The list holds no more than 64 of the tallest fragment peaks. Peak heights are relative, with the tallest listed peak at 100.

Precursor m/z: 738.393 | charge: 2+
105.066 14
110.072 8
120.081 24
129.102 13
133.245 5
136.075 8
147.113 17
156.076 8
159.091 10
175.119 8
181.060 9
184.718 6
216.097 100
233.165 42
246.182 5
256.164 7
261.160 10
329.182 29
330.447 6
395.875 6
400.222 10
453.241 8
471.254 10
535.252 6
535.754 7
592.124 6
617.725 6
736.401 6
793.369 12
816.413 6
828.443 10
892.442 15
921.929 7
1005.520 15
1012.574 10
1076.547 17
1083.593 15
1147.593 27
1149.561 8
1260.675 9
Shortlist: {"SQIAAIVEM[+15.9949]QELK": 0.99}
Modified residues: oxidation on M9 | Formula: C63H110N16O22S | Theoretical neutral mass: 1474.7701 Da | Intensity explained: 60% | Bonds covered: 7 of 12 | Protein: Mitochondrial fission regulator 2 (MTFR2, Q6P444) | Residues: 154-166 | Taxon: Homo sapiens | Observed mass: 1474.771 Da
Fragment annotation: 216.10: b2; 329.18: b3; 1147.59: y10; 1076.55: y9; 147.11: y1; 1083.59: y10-CH4SO; 892.44: y7; 1005.52: y8; 129.10: y1-H2O; 793.37: y6; 471.25: b5; 1012.57: y9-CH4SO; 828.44: y7-CH4SO; 400.22: b4; 1260.68: y11; 453.24: b5-H2O; 256.16: IAA internal

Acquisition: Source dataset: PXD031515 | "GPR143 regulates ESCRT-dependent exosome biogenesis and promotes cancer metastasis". The origin of the sample is Homo sapiens. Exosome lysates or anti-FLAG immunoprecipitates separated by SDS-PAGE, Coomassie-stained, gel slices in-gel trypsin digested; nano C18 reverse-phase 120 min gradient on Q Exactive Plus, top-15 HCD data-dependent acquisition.